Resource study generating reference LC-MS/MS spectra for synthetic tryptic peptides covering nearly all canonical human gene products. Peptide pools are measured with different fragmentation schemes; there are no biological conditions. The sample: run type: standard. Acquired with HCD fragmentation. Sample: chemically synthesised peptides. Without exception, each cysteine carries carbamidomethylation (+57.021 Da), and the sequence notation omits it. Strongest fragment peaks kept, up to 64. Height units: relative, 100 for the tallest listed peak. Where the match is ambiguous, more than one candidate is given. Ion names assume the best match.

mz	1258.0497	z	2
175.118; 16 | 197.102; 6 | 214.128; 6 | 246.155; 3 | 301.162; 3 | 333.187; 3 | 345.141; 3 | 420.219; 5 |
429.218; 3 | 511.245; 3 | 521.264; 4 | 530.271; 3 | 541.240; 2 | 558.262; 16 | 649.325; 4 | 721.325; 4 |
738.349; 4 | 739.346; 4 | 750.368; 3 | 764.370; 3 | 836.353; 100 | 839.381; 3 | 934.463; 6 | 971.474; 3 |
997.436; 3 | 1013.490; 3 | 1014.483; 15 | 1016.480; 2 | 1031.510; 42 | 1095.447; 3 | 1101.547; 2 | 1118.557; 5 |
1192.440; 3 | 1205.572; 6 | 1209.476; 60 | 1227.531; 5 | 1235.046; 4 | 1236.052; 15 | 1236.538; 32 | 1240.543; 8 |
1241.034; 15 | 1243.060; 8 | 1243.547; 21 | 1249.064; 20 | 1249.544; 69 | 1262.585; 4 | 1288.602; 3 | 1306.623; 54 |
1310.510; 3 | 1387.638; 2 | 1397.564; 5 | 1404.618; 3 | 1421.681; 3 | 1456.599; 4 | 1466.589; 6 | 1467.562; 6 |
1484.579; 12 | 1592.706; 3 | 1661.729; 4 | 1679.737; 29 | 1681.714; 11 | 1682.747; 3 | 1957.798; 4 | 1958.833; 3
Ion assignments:
b7 836.353
parent-NH3++ 1249.544
b11 1209.476
y13 1306.623
y10 1031.510
y17 1679.737
b5 558.262
y1 175.118
y10-NH3 1014.483
b14 1484.579
b2-NH3 197.102
y12 1205.572
y9 934.463
b2 214.128
b14-NH3 1467.562
b14-H2O 1466.589
y11 1118.557
y4 420.219
b13 1397.564
a14 1456.599
y5 521.264
y6 649.325
b6 721.325
y17-H2O 1661.729
b12 1310.510
y13-H2O 1288.602
y16 1592.706
b3 301.162
y14-NH3 1404.618
y7 750.368
b11-NH3 1192.440
internal SQE 345.141
b4 429.218
y3 333.187
a5 530.271
y2 246.155
y10-H2O 1013.490
b5-NH3 541.240
Potential peptides:
1. GRSQEYDSGNDTSSPPSTQTSSAR: confident, 99%
Modified residues: none
Intensity explained: 73%